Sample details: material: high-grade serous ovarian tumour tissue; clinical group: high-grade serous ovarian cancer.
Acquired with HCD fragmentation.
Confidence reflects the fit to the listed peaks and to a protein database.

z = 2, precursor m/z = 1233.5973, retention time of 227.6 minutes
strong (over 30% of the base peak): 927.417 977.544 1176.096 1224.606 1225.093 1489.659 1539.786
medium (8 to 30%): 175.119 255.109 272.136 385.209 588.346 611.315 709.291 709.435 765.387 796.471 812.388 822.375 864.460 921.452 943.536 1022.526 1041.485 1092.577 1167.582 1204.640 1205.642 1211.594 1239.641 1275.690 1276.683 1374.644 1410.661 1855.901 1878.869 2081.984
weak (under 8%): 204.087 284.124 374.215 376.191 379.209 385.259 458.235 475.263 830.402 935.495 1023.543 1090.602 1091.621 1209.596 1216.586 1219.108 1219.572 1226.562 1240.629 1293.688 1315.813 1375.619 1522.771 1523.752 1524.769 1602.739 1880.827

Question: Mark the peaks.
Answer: 175.119 y1 | 374.215 y4 | 475.263 y5 | 588.346 y6 | 864.460 y8 | 977.544 y9 | 1092.577 y10 | 1239.641 y11 | 1539.786 y14 | 1855.901 y18 | 2081.984 y20 | 1041.485 y20²⁺ | 1176.096 y22²⁺ | 272.136 b2 | 611.315 b5 | 812.388 b8 | 927.417 b9 | 1374.644 b13 | 1489.659 b14 | 1602.739 b15 | 1878.869 b17 | 458.235 y5-NH3 | 1522.771 y14-NH3 | 1167.582 y22-NH3²⁺ | 255.109 b2-NH3 | 1224.606 parent-H2O²⁺ | 1225.093 parent-NH3²⁺

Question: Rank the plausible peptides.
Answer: N[Deamidated]RIPESGGDNSVFDIFELTGAAR
Certainty: high

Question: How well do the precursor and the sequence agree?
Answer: Theoretical m/z = 1233.5984, thus error = -0.9 ppm.

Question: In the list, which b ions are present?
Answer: b2, b5, b8, b9, b13, b14, b15 and b17.